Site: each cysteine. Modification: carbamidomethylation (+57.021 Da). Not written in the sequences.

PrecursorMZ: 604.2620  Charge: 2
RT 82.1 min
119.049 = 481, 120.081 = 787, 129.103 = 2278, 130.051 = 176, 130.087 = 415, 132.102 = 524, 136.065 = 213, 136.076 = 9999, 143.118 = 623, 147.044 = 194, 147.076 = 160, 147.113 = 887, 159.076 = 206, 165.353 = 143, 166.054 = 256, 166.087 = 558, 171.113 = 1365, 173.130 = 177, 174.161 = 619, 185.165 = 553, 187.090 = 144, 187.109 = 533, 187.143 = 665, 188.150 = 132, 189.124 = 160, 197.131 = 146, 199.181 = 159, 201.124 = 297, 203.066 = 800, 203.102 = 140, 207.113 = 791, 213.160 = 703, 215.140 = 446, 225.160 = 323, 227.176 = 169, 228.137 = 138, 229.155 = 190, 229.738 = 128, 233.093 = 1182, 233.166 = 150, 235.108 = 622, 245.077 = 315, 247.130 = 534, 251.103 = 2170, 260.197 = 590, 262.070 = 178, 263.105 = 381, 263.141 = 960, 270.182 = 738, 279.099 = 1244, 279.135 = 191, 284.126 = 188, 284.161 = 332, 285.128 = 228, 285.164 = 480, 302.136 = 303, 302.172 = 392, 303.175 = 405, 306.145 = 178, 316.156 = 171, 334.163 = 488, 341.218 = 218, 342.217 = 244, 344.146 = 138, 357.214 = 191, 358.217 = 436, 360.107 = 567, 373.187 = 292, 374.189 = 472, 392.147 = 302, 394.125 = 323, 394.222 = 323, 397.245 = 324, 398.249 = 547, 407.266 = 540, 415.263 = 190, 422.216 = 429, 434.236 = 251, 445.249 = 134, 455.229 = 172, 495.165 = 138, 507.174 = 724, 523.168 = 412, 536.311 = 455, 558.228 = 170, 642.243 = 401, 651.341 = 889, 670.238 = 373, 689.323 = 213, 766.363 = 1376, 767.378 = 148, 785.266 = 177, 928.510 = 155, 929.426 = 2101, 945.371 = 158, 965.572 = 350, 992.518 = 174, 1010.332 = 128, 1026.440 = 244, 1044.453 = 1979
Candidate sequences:
1. YDYDDEFLK (confidence 0.99)
Modified residues: none | Molecular formula: C56H74N10O20 | Precursor error: +1.1 ppm | Explained intensity: 51% | Bond coverage: 8 of 8 | Source protein: Cytochrome P450 2X9 (cyp2x9, Q05AL5) | Residues: 186-194 | Species: Danio rerio
Annotated peaks: immonium F = 120.081, y1-H2O = 129.103, y1-NH3 = 130.087, immonium Y = 136.076, y1 = 147.113, int. DE = 245.077, a2 = 251.103, y2 = 260.197, b2 = 279.099, int. DDE = 360.107, int. DEF = 392.147, int. DYD = 394.125, y3 = 407.266, int. DDEF = 507.174, int. YDDE = 523.168, y4 = 536.311, y5 = 651.341, y6 = 766.363, y7 = 929.426, y8-H2O = 1026.440, y8 = 1044.453

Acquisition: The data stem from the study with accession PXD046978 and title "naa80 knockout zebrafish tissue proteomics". The sample comes from Danio rerio. Conditions of this sample: material: gut; genotype: wild type. Protein digestion was performed with trypsin. MS2 spectra: HCD, acquired on Orbitrap Exploris 480.